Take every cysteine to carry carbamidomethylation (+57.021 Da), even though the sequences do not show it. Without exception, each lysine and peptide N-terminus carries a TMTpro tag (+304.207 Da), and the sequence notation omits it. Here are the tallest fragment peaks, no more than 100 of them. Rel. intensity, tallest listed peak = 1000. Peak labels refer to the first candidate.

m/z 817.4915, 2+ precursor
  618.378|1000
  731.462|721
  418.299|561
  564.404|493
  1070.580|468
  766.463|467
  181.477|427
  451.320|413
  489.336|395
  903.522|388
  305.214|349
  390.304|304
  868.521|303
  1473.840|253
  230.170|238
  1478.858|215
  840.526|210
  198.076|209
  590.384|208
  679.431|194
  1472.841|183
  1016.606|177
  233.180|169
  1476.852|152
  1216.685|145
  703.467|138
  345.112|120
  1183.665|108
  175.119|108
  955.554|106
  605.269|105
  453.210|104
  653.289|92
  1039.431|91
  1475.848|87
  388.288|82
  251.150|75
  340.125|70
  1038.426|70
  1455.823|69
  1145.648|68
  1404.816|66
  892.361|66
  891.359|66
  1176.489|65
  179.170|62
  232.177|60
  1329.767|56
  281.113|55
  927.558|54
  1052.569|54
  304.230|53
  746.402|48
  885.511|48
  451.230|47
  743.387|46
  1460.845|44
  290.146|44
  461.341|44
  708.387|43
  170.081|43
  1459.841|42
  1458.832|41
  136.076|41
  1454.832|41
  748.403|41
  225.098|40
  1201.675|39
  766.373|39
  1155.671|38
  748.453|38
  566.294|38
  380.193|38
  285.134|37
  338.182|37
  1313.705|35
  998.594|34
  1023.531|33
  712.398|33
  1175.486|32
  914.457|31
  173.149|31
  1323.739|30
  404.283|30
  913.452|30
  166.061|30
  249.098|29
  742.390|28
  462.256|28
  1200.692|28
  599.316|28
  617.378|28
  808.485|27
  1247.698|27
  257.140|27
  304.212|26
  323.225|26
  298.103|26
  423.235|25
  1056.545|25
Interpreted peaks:
225.10: int. HS
251.15: int. LH
305.21: tag ion
338.18: int. LHS
340.13: int. HSD
380.19: int. ELH
390.30: a1
418.30: b1
451.23: int. AELH
451.32: y1
453.21: int. LHSD
461.34: a2
489.34: b2
564.40: y2
590.38: a3
618.38: b3
679.43: y3
703.47: a4
731.46: b4
748.45: y4-H2O
766.46: y4
808.49: precursor-H2O 2+
840.53: a5
868.52: b5
885.51: y5-H2O
903.52: y5
927.56: a6
955.55: b6
998.59: y6-H2O
1016.61: y6
1052.57: b7-H2O
1070.58: b7
1145.65: y7
1155.67: a8
1183.67: b8
1216.69: y8
Rank 1: LAELHSDLK
Probability correct: 99%
Alternative assignments: -
Modifications: only the fixed ones
Theoretical neutral mass: 1632.9696 Da
Precursor mass error: -0.7 ppm
Matched intensity: 64%
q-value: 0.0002
Source protein: Alpha-2-macroglobulin receptor-associated protein (Lrpap1, P55302)
Location: 79-87
Taxon: Mus musculus
Precursor neutral mass: 1632.968 Da
Stretches of unproven order: none

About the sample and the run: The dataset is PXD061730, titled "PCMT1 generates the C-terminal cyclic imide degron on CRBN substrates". Species in the dataset: Homo sapiens and Mus musculus. Sample details: run type: fraction series; material: hippocampus; tmt channels: wild type and Crbn knockout mice (4 each); fraction: 10. Proteins were proteolysed with trypsin. Acquisition: HCD on Orbitrap Eclipse.